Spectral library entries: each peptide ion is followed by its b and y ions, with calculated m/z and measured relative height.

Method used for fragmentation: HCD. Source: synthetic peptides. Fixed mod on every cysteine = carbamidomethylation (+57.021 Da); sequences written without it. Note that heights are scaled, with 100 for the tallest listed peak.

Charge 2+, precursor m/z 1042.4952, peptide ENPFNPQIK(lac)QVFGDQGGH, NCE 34
mass=156.077;height=39 y1
mass=213.098;height=21 y2
mass=244.093;height=67 b2
mass=270.120;height=42 y3
mass=341.146;height=13 b3
mass=398.178;height=24 y4
mass=488.214;height=21 b4
mass=513.205;height=20 y5
mass=570.227;height=60 y6
mass=602.257;height=11 b5
mass=717.295;height=100 y7
mass=741.870;height=14 y13++
mass=816.363;height=43 y8
mass=944.422;height=18 y9
mass=1144.538;height=63 y10
mass=1257.622;height=32 y11
mass=1385.681;height=9 y12
mass=1482.734;height=88 y13
mass=1596.776;height=8 y14

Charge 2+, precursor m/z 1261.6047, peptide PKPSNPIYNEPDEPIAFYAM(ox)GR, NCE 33
mass=175.119;height=77 y1
mass=226.155;height=59 b2
mass=524.283;height=82 b5
mass=734.420;height=30 b7
mass=760.345;height=54 y6
mass=897.483;height=33 b8
mass=1041.519;height=42 y9
mass=1140.568;height=31 b10
mass=1382.641;height=100 y12
mass=1625.726;height=38 y14
mass=1998.927;height=32 y17

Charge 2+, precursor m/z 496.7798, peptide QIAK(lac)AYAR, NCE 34
mass=175.119;height=15 y1
mass=242.150;height=4 b2
mass=246.156;height=8 y2
mass=313.187;height=5 b3
mass=340.690;height=6 y5++
mass=376.208;height=2 y6++
mass=409.219;height=21 y3
mass=432.751;height=2 y7++
mass=480.257;height=67 y4
mass=513.303;height=1 b4
mass=680.373;height=29 y5
mass=751.410;height=100 y6
mass=818.441;height=1 b7
mass=864.494;height=8 y7

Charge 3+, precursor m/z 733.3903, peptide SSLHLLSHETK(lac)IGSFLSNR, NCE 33
mass=175.071;height=3 b2
mass=175.119;height=27 y1
mass=289.162;height=5 y2
mass=376.194;height=6 y3
mass=425.214;height=16 b4
mass=438.240;height=10 b8++
mass=489.278;height=10 y4
mass=502.762;height=13 b9++
mass=538.298;height=17 b5
mass=553.285;height=8 b10++
mass=636.346;height=9 y5
mass=651.382;height=5 b6
mass=653.344;height=15 b11++
mass=662.349;height=5 y11++
mass=723.378;height=31 y6
mass=774.394;height=4 y13++
mass=780.400;height=100 y7
mass=830.936;height=4 y14++
mass=887.478;height=18 y15++
mass=893.484;height=51 y8
mass=956.008;height=8 y16++
mass=1004.516;height=8 b9
mass=1093.600;height=19 y9
mass=1105.564;height=11 b10
mass=1194.648;height=18 y10
mass=1305.680;height=5 b11
mass=1323.690;height=6 y11

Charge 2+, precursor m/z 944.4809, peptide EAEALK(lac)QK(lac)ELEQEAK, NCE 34
mass=147.113;height=30 y1
mass=201.087;height=100 b2
mass=218.150;height=42 y2
mass=330.130;height=62 b3
mass=347.193;height=22 y3
mass=401.167;height=36 b4
mass=475.251;height=48 y4
mass=604.294;height=57 y5
mass=687.859;height=12 y10++
mass=717.378;height=61 y6
mass=846.420;height=49 y7
mass=1046.536;height=92 y8
mass=1174.595;height=68 y9
mass=1374.711;height=84 y10
mass=1487.795;height=26 y11
mass=1558.832;height=18 y12